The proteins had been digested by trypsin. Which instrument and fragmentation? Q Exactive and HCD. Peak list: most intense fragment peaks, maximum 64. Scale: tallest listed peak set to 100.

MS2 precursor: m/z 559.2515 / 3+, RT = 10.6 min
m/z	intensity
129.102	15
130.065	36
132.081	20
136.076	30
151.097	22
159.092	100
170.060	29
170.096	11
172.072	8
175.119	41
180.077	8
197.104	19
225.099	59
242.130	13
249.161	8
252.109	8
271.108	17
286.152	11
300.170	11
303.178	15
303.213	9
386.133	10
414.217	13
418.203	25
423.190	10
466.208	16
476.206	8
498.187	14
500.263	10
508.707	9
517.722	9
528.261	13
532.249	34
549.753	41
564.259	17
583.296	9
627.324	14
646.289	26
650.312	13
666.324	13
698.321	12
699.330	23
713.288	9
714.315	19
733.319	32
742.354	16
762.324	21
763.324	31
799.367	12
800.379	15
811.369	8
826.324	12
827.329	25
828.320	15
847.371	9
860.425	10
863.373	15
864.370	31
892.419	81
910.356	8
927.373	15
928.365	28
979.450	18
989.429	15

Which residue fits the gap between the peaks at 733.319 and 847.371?
The spacing of 114.052 matches asparagine (N), whose residue mass is 114.043.

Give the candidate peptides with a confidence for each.
YLHNVDSNSNNNER
Match confidence: 0.99

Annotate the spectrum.
y1+ at 175.119; y4+ at 532.249; y6+ at 733.319; Imm-Y at 136.076; y5+ at 646.289; y3+ at 418.203; internal HNVD at 466.208; b6+ at 742.354; b5+ at 627.324; b3+ at 414.217; b4+ at 528.261; y2-H2O+ at 286.152; a4+ at 500.263; y7+ at 847.371; a2+ at 249.161; b7-H2O+ at 811.369

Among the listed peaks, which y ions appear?
y1, y3, y4, y5, y6 and y7.

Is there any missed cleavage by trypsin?
It has none.

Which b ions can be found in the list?
b3, b4, b5 and b6.